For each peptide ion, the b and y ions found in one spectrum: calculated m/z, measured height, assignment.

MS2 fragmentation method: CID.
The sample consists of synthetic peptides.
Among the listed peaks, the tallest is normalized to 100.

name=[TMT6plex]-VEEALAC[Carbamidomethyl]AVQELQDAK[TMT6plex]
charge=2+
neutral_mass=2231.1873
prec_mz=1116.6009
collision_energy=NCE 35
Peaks
(376.276,13) [y1]
(447.313,58) [y2]
(458.281,19) [b2]
(562.340,1) [y3]
(587.324,14) [b3]
(658.361,29) [b4]
(690.398,15) [y4]
(771.445,74) [b5]
(803.482,53) [y5]
(823.443,11) [y13^2+]
(842.482,66) [b6]
(887.964,12) [y14^2+]
(932.525,31) [y6]
(952.485,2) [y15^2+]
(1002.513,20) [b7]
(1060.584,100) [y7]
(1073.550,48) [b8]
(1159.652,11) [y8]
(1172.618,34) [b9]
(1230.689,11) [y9]
(1300.677,21) [b10]
(1390.720,59) [y10]
(1429.719,22) [b11]
(1461.757,51) [y11]
(1542.803,6) [b12]
(1574.841,9) [y12]
(1645.878,18) [y13]
(1670.862,8) [b13]
(1774.921,1) [y14]
(1785.889,41) [b14]
(1856.926,14) [b15]
(1903.963,4) [y15]

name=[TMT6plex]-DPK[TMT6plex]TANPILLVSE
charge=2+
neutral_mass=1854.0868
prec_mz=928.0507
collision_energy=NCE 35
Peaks
(345.197,6) [b1]
(543.321,6) [b6^2+]
(591.848,5) [b7^2+]
(648.390,25) [b8^2+]
(704.932,63) [b9^2+]
(761.474,100) [b10^2+]
(770.466,1) [y7]
(811.008,54) [b11^2+]
(854.524,18) [b12^2+]
(971.593,2) [b5]
(1085.635,6) [b6]
(1295.772,2) [b8]
(1408.856,2) [b9]
(1510.904,8) [y12]

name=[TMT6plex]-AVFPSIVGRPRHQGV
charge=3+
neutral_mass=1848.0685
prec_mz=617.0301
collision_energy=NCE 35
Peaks
(301.207,12) [b1]
(303.166,4) [y3]
(400.276,15) [b2]
(440.225,15) [y4]
(453.754,4) [y8^2+]
(503.289,8) [y9^2+]
(547.344,38) [b3]
(559.831,19) [y10^2+]
(578.856,100) [b9^2+]
(596.326,15) [y5]
(603.347,8) [y11^2+]
(651.873,15) [y12^2+]
(693.379,42) [y6]
(705.433,50) [b11^2+]
(725.407,31) [y13^2+]
(731.429,27) [b5]
(773.962,8) [b12^2+]
(774.942,46) [y14^2+]
(837.991,12) [b13^2+]
(844.513,23) [b6]
(943.581,4) [b7]
(1000.603,4) [b8]

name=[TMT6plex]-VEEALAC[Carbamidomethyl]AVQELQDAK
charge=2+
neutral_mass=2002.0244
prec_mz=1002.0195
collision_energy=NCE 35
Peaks
(329.239,10) [b1]
(333.177,9) [y3]
(458.281,18) [b2]
(461.235,12) [y4]
(574.320,21) [y5]
(587.324,41) [b3]
(658.361,52) [b4]
(673.343,2) [y12^2+]
(703.362,20) [y6]
(708.861,2) [y13^2+]
(771.445,81) [b5]
(773.383,8) [y14^2+]
(831.421,21) [y7]
(837.904,4) [y15^2+]
(842.482,87) [b6]
(930.489,21) [y8]
(1073.550,72) [b8]
(1161.557,37) [y10]
(1172.618,100) [b9]
(1232.594,42) [y11]
(1300.677,42) [b10]
(1345.678,21) [y12]
(1416.715,23) [y13]
(1429.719,46) [b11]
(1542.803,35) [b12]
(1545.758,18) [y14]
(1670.862,17) [b13]
(1674.800,20) [y15]
(1785.889,52) [b14]
(1856.926,5) [b15]

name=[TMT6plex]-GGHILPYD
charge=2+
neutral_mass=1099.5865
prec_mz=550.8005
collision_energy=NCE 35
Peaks
(297.108,5) [y2]
(354.224,4) [b5^2+]
(394.161,64) [y3]
(402.750,4) [b6^2+]
(481.272,4) [b3]
(484.282,9) [b7^2+]
(507.245,7) [y4]
(594.356,11) [b4]
(707.440,100) [b5]